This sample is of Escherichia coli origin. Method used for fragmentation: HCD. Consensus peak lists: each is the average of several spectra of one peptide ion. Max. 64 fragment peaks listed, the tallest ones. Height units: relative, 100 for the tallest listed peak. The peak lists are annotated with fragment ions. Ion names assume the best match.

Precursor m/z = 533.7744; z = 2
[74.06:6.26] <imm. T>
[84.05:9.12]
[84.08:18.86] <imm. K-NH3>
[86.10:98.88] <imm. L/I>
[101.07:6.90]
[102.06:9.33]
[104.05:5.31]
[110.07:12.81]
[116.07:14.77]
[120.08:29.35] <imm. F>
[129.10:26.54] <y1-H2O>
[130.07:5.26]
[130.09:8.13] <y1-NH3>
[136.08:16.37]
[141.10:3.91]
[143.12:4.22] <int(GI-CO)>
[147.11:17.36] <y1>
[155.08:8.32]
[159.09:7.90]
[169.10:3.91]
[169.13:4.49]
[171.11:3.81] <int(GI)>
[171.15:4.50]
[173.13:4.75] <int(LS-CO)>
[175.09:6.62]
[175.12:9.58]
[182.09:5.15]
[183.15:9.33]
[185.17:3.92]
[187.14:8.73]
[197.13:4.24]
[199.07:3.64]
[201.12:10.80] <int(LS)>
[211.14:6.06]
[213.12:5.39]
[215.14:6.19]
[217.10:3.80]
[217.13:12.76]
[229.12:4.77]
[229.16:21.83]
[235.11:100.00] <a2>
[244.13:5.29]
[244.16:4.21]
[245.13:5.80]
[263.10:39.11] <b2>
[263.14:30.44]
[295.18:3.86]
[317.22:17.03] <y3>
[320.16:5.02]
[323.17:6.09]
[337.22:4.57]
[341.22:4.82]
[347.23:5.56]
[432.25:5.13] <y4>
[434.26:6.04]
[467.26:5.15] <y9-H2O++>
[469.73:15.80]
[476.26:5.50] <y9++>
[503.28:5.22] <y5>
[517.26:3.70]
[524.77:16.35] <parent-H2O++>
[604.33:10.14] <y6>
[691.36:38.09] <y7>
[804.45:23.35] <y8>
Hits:
1. DFLSTADGIK [0.99]
Elemental formula: C47H75N11O17
Theoretical neutral mass: 1065.5342 Da
Matched intensity: 60%
Bonds covered: 8 of 9